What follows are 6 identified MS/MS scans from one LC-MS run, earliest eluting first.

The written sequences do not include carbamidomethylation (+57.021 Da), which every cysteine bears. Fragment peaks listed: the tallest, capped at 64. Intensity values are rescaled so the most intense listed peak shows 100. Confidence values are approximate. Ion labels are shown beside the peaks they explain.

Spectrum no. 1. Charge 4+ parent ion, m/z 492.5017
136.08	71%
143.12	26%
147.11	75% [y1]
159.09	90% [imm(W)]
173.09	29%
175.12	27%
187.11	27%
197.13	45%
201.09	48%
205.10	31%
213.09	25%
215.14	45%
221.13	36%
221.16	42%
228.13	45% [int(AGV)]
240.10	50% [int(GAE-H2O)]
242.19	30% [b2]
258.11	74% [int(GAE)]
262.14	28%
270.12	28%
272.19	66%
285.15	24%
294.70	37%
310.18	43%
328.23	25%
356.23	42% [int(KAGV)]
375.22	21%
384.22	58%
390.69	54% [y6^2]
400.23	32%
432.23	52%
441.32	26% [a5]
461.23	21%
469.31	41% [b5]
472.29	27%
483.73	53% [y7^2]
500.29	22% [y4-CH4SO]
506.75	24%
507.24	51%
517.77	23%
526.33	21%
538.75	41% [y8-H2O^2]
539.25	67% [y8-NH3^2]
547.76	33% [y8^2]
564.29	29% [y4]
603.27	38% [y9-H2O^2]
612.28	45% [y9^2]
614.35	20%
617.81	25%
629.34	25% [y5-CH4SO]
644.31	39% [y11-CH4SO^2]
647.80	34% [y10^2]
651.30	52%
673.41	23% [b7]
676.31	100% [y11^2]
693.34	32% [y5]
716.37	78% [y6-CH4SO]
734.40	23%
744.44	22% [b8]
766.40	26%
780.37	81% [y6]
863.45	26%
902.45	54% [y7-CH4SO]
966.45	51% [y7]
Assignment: LKAGVFGAEQWSENM(+15.99)RK [99%]
Modifications: oxidation on M15
Theoretical neutral mass: 1965.9731 Da
Share of listed intensity explained: 54%
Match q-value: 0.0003
Protein: Phenylacetate-coenzyme A ligase (Cthe_0615, A3DD21)
Measured neutral mass: 1965.978 Da

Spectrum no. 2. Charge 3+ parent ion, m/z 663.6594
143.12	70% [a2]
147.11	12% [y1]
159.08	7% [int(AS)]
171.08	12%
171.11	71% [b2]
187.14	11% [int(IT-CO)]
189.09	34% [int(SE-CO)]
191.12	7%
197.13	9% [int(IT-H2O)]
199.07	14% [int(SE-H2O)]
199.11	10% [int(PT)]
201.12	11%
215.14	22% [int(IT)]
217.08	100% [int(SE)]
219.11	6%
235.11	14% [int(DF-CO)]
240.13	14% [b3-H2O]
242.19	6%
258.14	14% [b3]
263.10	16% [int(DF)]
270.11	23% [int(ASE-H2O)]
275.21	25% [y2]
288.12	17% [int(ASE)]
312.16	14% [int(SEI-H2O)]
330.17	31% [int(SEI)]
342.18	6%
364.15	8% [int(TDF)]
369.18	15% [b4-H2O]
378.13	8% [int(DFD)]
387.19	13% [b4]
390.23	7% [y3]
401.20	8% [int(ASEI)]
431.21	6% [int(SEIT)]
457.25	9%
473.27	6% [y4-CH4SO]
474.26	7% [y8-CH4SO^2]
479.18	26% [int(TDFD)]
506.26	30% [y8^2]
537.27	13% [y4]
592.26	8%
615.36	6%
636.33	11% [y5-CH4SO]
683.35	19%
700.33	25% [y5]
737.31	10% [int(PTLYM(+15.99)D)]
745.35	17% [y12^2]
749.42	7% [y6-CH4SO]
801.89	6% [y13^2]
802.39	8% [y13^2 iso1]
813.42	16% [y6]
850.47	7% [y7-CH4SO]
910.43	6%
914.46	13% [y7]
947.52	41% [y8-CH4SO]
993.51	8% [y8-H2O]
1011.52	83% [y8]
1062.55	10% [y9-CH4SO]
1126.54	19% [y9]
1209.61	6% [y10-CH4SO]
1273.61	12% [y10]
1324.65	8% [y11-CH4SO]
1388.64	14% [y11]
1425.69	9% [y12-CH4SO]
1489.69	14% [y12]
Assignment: VASEITDFDPTLYM(+15.99)DKK [99%]
Modifications: oxidation on M14
Theoretical neutral mass: 1987.9449 Da
Share of listed intensity explained: 91%
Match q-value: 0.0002
Protein: 3-oxoacyl-[acyl-carrier-protein] synthase 2 (fabF, L7VRH8)
Measured neutral mass: 1987.956 Da

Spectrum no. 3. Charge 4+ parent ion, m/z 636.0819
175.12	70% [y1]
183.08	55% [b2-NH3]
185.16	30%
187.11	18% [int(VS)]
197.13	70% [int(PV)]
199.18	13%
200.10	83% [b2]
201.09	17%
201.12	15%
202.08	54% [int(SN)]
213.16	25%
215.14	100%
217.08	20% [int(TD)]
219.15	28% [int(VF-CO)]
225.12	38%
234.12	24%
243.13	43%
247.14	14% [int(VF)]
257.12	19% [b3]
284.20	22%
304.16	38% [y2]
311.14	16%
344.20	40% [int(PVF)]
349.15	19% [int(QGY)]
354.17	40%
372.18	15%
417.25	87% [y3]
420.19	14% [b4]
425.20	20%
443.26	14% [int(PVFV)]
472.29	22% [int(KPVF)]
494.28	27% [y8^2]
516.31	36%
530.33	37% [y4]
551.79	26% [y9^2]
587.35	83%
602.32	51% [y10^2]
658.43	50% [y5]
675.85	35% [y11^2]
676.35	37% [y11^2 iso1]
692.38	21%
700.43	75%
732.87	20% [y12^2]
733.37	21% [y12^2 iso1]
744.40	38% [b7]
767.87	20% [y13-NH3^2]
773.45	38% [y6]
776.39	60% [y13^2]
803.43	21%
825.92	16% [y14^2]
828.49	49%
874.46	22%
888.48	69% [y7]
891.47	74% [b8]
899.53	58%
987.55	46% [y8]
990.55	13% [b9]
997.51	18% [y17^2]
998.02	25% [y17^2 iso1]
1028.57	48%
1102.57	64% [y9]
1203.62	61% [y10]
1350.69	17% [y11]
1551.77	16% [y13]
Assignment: AQGYKPVFVSNFTDVDDKIIER [99%]
Modifications: none
Theoretical neutral mass: 2540.2911 Da
Share of listed intensity explained: 65%
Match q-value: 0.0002
Protein: Cysteine--tRNA ligase (cysS, B5Y8V4)
Measured neutral mass: 2540.298 Da
Another precursor seems to contribute: ELEAQLAVLER (2+, m/z 635.86): b2 (243.13) | b3 (372.18) | y4 (516.31) | y5 (587.35) | y6 (700.43) | y7 (828.49) | y8 (899.53) | y9 (1028.57)

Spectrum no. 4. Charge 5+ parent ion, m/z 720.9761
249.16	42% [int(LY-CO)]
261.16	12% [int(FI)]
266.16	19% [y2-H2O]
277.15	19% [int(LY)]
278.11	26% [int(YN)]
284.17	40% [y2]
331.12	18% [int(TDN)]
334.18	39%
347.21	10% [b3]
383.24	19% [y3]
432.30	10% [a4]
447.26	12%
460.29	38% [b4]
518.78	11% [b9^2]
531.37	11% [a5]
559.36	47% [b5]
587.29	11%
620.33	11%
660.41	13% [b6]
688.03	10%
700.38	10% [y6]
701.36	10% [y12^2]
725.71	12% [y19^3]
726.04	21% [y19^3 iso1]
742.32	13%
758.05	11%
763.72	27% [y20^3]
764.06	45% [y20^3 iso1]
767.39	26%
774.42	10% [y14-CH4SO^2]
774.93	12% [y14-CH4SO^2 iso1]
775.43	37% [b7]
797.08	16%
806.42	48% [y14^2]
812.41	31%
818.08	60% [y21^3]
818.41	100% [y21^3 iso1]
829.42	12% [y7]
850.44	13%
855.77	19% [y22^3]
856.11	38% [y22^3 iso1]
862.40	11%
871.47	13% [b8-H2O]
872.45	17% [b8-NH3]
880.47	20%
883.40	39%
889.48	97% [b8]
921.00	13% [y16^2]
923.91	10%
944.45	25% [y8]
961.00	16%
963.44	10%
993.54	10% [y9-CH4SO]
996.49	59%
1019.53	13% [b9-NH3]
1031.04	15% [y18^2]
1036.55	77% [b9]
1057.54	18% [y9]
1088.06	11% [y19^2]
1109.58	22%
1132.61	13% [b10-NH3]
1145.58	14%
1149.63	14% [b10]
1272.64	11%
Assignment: KAFIVTDNFLYNNGYTKPITDKLDEM(+15.99)GIVHK [99%]
Modifications: oxidation on M26
Theoretical neutral mass: 3599.8334 Da
Share of listed intensity explained: 74%
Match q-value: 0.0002
Protein: Aldehyde-alcohol dehydrogenase (Cthe_0423, A3DCI2)
Measured neutral mass: 3599.844 Da

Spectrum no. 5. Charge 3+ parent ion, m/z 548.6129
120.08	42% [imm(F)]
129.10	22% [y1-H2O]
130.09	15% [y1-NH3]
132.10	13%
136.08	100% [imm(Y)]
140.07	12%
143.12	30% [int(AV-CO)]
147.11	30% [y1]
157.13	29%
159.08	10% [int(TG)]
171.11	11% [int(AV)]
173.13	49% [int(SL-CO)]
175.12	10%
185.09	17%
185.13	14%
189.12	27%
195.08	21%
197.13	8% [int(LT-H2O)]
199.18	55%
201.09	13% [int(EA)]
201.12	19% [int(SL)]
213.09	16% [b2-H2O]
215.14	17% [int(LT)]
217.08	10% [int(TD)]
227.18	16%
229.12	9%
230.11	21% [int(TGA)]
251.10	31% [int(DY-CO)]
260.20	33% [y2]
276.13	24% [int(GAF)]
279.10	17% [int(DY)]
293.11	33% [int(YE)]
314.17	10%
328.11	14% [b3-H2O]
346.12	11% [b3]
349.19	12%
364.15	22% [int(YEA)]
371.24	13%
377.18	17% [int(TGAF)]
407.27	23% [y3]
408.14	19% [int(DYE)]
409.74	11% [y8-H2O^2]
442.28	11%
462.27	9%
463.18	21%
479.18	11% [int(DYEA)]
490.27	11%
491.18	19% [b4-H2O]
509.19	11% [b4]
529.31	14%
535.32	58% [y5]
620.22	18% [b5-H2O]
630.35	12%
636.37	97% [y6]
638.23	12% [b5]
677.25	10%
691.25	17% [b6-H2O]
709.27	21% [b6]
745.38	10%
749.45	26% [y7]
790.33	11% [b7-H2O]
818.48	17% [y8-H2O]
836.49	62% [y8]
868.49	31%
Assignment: ETDYEAVSLTGAFLK [99%]
Modifications: none
Theoretical neutral mass: 1642.8090 Da
Share of listed intensity explained: 73%
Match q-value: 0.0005
Protein: Succinyl-diaminopimelate desuccinylase (COPRO5265_1515, B5Y693)
Measured neutral mass: 1642.817 Da
Another precursor seems to contribute: AIEILDELDTSAPVR (3+, m/z 547.96): y1 (175.12) | b2 (185.13) | b3 (314.17) | y3 (371.24) | y4 (442.28) | y5 (529.31) | y6 (630.35) | y7 (745.38)

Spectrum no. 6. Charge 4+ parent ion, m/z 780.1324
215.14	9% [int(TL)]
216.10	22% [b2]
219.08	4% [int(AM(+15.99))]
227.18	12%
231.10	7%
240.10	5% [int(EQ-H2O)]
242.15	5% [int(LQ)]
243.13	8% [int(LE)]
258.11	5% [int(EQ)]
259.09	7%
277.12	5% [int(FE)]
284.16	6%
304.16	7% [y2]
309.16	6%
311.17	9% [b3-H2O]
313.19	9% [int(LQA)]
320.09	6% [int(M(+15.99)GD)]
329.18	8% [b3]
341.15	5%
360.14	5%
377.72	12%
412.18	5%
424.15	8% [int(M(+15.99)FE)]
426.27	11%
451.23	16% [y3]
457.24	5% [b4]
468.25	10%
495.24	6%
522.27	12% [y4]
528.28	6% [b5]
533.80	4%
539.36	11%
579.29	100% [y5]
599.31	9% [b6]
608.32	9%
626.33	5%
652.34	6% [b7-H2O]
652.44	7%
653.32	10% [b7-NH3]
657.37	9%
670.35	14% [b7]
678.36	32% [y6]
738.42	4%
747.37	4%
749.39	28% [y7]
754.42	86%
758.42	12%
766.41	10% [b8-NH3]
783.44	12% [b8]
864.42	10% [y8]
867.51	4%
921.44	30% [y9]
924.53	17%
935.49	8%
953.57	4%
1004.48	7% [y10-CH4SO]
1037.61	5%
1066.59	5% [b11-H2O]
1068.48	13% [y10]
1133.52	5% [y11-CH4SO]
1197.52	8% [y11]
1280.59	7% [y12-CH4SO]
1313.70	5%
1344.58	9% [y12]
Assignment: NTLQAAALSTILEQTAM(+15.99)FEM(+15.99)GDAVGAFER [99%]
Modifications: oxidation on M17 and oxidation on M20
Theoretical neutral mass: 3116.4795 Da
Share of listed intensity explained: 62%
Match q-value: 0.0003
Protein: Methyl-coenzyme M reductase I subunit beta (mcrB, O27236)
Measured neutral mass: 3116.500 Da
Another precursor seems to contribute: ILAQIITEATEEVGIPPNWIK (3+, m/z 779.10): b2 (227.18) | b4 (426.27) | b5 (539.36) | b6 (652.44) | y5 (657.37) | y6 (754.42) | y7 (867.51) | y8 (924.53) | b9 (953.57)

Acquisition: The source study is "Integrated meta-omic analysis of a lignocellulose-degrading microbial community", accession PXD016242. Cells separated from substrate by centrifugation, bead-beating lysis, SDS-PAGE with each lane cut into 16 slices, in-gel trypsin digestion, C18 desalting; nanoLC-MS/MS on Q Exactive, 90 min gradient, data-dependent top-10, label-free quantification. Experimental condition: organism: SEM1b microbial consortium (Ruminiclostridium thermocellum, Coprothermobacter proteolyticus, Methanothermobacter thermautotrophicus and others); material: cells from culture; medium: spruce cellulose medium; time: 23 h. Digestion was done with trypsin. Spectra were recorded on Q Exactive using HCD fragmentation.